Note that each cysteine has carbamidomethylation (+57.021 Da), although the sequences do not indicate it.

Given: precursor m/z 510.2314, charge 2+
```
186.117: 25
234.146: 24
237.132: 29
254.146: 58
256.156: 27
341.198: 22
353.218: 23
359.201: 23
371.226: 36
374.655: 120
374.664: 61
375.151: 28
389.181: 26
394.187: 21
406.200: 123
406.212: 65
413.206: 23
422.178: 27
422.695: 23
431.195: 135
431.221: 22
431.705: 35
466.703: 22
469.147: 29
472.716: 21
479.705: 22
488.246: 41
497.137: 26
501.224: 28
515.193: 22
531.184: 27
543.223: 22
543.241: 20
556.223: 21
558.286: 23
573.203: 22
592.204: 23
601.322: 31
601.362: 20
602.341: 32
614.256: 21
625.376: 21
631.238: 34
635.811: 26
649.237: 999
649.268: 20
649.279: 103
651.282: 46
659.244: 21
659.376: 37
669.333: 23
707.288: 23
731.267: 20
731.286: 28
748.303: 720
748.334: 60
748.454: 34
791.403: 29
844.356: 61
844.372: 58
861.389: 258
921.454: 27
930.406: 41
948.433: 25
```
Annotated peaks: y4 at 406.20 | y5 +Y(ph) at 649.24 | y6 +V at 748.30 | y6 2+ at 374.66 | y7 +L at 861.39 | y7 2+ at 431.20 | y8 +S at 948.43 | b4 at 371.23 | b5 +Y(ph) at 614.26 | y4-NH3 at 389.18 | y6-NH3 at 731.27 | y7-NH3 at 844.36 | y8-H2O at 930.41 | b3-H2O at 254.15 | b4-H2O at 353.22 | precursor-H2O 2+ at 501.22 | internal-SLVY(ph) at 543.22
Peptide call: ASLVY(ph)GSSR
How sure: confident
Mods: phosphorylation on Y5
Chemical formula: C40H67N12O17P
Theoretical neutral mass: 1018.4485 Da
Precursor mass error: -0.2 ppm
Bonds covered: 5 of 8
Protein: Proline-rich protein 12 (PRR12, Q9ULL5)
Location: 28-36
Protein's organism: Homo sapiens
Observed mass: 1018.448 Da
Order not fixed by the main ion series: G6-R9

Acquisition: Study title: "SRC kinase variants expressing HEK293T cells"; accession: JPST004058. Organism(s): Homo sapiens. HEK293T cells expressing GFP-fused SRC kinase domain variants were compared with GFP-only control cells. Phosphopeptides were enriched and analysed by phosphoproteomics to study the effects of the variants. Sample details: strain: HEK293T; material: cell lysate; extract: TiO2 phosphopeptide enrichment. Peptides were produced with trypsin as the protease.